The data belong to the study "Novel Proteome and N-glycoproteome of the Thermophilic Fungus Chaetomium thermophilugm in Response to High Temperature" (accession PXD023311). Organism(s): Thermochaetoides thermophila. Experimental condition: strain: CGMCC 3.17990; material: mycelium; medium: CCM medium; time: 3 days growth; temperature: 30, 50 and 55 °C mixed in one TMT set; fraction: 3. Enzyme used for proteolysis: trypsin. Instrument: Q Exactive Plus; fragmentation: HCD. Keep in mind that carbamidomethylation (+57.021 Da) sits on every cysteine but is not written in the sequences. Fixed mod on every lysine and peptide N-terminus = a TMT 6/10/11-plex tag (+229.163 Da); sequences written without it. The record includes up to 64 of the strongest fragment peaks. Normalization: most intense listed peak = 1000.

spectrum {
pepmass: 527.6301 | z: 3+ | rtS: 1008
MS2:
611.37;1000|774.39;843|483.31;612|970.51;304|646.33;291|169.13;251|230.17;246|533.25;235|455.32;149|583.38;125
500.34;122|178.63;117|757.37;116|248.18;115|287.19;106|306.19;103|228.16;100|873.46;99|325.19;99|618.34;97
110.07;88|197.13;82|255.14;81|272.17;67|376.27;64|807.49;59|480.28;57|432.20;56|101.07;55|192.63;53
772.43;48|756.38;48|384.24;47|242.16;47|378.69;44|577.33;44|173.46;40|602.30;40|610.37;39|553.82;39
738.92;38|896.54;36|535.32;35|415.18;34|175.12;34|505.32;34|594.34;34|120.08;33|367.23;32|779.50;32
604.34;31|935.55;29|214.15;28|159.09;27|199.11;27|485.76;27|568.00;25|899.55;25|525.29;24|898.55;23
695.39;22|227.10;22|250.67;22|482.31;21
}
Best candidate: GPVQPVQITCPR [0.99]
Modifications: only the fixed ones
Calculated mass: 1579.8707 Da
Share of listed intensity explained: 75%
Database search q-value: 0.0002
Source protein: DUF1996 domain-containing protein (CTHT_0027450, G0S751)
Protein positions: 156-167
Neutral mass: 1579.868 Da
Order not fixed by the main ion series: none
Peak identities:
| m/z | ion |
|---|---|
| 175.12 | y1 |
| 272.17 | y2 |
| 432.20 | y3 |
| 533.25 | y4 |
| 646.33 | y5 |
| 774.39 | y6 |
| 873.46 | y7 |
| 970.51 | y8 |
| 485.76 | y8++ |
| 287.19 | b1 |
| 384.24 | b2 |
| 483.31 | b3 |
| 611.37 | b4 |
| 807.49 | b6 |
| 935.55 | b7 |
| 255.14 | y2-NH3 |
| 415.18 | y3-NH3 |
| 756.38 | y6-H2O |
| 757.37 | y6-NH3 |
| 378.69 | y6-H2O++ |
| 594.34 | b4-NH3 |
| 455.32 | a3 |
| 583.38 | a4 |
| 779.50 | a6 |
| 169.13 | int(PV-CO) |
| 197.13 | int(PV) |
| 325.19 | int(PVQ) |
| 101.07 | Q immonium |
| 230.17 | tag ion |